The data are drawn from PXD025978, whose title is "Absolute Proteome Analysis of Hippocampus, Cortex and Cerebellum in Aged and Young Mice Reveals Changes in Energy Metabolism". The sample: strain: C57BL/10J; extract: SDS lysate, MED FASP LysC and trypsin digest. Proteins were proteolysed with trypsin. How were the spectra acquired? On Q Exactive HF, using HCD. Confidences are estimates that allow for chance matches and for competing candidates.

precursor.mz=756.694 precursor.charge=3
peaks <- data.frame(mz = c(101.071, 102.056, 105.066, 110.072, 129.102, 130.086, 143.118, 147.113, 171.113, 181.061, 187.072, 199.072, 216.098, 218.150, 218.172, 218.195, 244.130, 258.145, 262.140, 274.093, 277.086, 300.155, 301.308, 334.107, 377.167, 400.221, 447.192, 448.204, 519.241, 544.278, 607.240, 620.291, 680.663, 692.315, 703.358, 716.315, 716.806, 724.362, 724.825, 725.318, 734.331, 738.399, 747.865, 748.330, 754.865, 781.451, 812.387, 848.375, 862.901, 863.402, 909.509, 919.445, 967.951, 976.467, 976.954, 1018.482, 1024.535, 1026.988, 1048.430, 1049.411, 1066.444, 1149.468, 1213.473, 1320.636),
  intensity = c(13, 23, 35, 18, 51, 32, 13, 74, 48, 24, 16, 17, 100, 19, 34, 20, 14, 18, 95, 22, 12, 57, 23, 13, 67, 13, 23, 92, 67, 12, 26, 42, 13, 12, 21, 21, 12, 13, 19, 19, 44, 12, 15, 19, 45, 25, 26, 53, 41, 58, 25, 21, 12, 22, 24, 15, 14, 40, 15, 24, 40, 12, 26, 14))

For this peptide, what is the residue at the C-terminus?
Lysine (K).

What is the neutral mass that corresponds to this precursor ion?
Take the m/z, subtract 1.00728, multiply what remains by 3, and you get 2267.060 Da.

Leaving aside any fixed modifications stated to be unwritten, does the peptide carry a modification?
No, there is none to report.

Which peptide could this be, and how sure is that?
SQTNLTDCPFHDQPHLMRK, probability 99%

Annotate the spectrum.
101.071 Q immonium | 110.072 H immonium | 129.102 y1-H2O | 130.086 y1-NH3 | 147.113 y1 | 199.072 b2-NH3 | 216.098 b2 | 544.278 b5 | 703.358 y11++ | 754.865 y12++ | 781.451 y6 | 812.387 y13++ | 862.901 y14++ | 863.402 y14++ M+1 | 909.509 y7 | 919.445 y15++ | 967.951 y16-NH3++ | 976.467 y16++ | 1018.482 y17-NH3++ | 1024.535 y8 | 1026.988 y17++

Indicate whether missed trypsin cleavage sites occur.
No cut occurred after R18, so the count is 1.